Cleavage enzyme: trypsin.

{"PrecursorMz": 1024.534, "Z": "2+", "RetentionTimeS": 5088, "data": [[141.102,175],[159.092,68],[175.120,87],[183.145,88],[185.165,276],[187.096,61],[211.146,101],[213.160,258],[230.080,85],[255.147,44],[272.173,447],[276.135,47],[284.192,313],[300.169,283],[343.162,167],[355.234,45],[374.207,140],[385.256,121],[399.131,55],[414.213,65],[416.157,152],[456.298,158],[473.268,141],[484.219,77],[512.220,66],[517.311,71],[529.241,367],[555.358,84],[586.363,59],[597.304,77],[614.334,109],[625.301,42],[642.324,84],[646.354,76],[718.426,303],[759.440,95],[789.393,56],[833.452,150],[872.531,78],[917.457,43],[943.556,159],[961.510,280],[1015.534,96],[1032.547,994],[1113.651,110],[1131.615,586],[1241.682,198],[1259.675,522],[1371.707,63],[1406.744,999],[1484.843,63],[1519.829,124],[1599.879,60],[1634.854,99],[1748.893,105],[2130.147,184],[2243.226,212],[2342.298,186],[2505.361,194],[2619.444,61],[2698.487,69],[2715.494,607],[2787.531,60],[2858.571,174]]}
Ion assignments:
1406.744: y12
1032.547: y9
1131.615: y10
1259.675: y11
272.173: y2
529.241: b4
718.426: y6
300.169: b2
961.510: y8
343.162: int NDI
456.298: y4
416.157: int WND
833.452: y7
1519.829: y13
385.256: y3
614.334: a5
1748.893: y15
211.146: int LP
1634.854: y14
1015.534: parent-H2O 2+
175.120: y1
555.358: y5
642.324: b5
159.092: imm W
512.220: b4-NH3
414.213: b3
789.393: b6
276.135: int FQ
255.147: y2-NH3
917.457: b7
625.301: b5-NH3
Call: LWNDIFQVAQDYVALPR [very high]
PTMs: none
Matched intensity: 60%
Bonds covered: 15 of 16
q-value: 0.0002
Precursor neutral mass: 2047.053 Da
Likely co-fragmented peptide: LVAAPLYVITTQSLDKDQGIALLESAIAR, 3+, precursor 1023.91. Ions: b2 213.160, b4 355.234, y5 517.311, y6 646.354, y7 759.440, y9 943.556, y14 1484.843, y15 1599.879, y20 2130.147, y21 2243.226, y22 2342.298, y23 2505.361, y25 2715.494